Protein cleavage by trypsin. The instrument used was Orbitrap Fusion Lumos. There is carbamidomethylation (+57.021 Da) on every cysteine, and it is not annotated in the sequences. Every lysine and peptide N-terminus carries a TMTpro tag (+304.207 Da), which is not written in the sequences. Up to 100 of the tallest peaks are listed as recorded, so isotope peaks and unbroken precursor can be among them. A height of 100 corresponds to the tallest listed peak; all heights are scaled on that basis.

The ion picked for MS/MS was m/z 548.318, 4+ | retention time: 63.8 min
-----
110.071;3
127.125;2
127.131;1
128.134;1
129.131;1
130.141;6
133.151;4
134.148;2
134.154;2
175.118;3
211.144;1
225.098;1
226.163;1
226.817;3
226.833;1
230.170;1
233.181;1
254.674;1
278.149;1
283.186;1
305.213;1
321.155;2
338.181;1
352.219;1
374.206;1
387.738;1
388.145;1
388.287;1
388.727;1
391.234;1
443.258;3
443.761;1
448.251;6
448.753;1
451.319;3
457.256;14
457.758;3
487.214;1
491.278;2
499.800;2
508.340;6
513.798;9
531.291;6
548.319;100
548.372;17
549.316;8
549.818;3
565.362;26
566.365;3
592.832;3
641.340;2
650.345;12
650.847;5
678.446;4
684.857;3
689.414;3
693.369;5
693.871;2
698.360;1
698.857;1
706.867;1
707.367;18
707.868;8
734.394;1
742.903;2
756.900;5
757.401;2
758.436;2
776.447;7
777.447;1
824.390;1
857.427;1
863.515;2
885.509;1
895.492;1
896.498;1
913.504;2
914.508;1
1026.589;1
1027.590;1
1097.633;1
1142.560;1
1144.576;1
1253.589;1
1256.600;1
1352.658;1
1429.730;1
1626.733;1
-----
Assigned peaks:
451.319 → y1 +K
226.163 → y1 2+
508.340 → y2 +G
254.674 → y2 2+
565.362 → y3 +G
283.186 → y3 2+
678.446 → y4 +L
491.278 → b2 +GE
689.414 → b4 +VV
776.447 → b5 +S
913.504 → b6 +H
457.256 → b6 2+
1026.589 → b7 +I
513.798 → b7 2+
1097.633 → b8 +A
592.832 → b9 2+ +S
650.345 → b10 2+ +D
707.367 → b11 2+ +N
756.900 → b12 2+ +V
742.903 → y12-NH3 2+
758.436 → b5-H2O
895.492 → b6-H2O
448.251 → b6-H2O 2+
641.340 → b10-H2O 2+
698.360 → b11-H2O 2+
698.857 → b11-NH3 2+
885.509 → a6
225.098 → int SH
338.181 → int SHI
388.145 → int ASDN
110.071 → imm. H
305.213 → cleaved tag
127.125 → reporter ion
127.131 → reporter ion
128.134 → reporter ion
129.131 → reporter ion
130.141 → reporter ion
133.151 → reporter ion
134.148 → reporter ion
134.154 → reporter ion
448.753 → b6-H2O 2+ iso1
457.758 → b6 2+ iso1
566.365 → y3 iso1
650.847 → b10 2+ iso1
707.868 → b11 2+ iso1
757.401 → b12 2+ iso1
777.447 → b5 iso1
896.498 → b6-H2O iso1
914.508 → b6 iso1
1027.590 → b7 iso1
Shortlist:
* GEVVSHIASDNVLGGK (prob. 0.90)
Modifications: only the fixed ones
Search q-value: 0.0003
Measured neutral mass: 2189.243 Da
Residues whose order the peaks leave open: G1-E2